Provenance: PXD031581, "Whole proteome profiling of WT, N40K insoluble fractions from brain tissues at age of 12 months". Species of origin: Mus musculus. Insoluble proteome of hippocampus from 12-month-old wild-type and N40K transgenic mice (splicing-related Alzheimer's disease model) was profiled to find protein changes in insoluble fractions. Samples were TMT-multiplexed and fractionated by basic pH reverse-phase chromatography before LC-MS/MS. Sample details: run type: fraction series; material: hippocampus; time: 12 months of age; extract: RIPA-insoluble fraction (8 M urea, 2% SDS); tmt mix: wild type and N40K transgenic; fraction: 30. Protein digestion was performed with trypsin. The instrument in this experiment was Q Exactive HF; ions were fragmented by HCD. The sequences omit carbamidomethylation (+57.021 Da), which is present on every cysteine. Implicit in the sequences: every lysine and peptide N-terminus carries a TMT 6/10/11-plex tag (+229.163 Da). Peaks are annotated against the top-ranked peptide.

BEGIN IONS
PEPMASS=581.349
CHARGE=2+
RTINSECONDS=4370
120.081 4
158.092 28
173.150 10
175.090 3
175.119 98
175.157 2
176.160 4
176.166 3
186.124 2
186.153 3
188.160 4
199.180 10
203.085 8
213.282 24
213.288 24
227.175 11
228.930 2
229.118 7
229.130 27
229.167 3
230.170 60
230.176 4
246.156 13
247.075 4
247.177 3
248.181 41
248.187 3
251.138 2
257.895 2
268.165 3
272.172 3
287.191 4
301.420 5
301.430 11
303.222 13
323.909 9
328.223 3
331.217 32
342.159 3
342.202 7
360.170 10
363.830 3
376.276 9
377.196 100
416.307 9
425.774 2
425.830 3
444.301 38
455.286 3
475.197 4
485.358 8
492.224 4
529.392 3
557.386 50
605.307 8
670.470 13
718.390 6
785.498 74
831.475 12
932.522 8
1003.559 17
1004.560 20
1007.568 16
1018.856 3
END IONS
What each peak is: 175.119: y(1) | 246.156: y(2) | 377.196: y(3) | 492.224: y(4) | 605.307: y(5) | 718.390: y(6) | 831.475: y(7) | 331.217: b(1) | 444.301: b(2) | 557.386: b(3) | 670.470: b(4) | 785.498: b(5) | 158.092: y(1)-NH3 | 229.130: y(2)-NH3 | 360.170: y(3)-NH3 | 475.197: y(4)-NH3 | 303.222: a(1) | 416.307: a(2) | 529.392: a(3) | 175.090: MA-CO internal | 199.180: LL-CO internal | 203.085: MA internal | 227.175: LL internal | 229.118: LD internal | 247.075: DM internal | 342.202: LLD internal | 455.286: LLLD internal | 230.170: intact tag
Matches:
1. TLLLDMAR, 99%
Elemental formula: C48[13C]4H93N12[15N]O14S
Calculated monoisotopic mass: 1160.6790 Da
Backbone bonds with an ion: 7 of 7
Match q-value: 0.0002
Precursor neutral mass: 1160.683 Da
Residues whose order the peaks leave open: none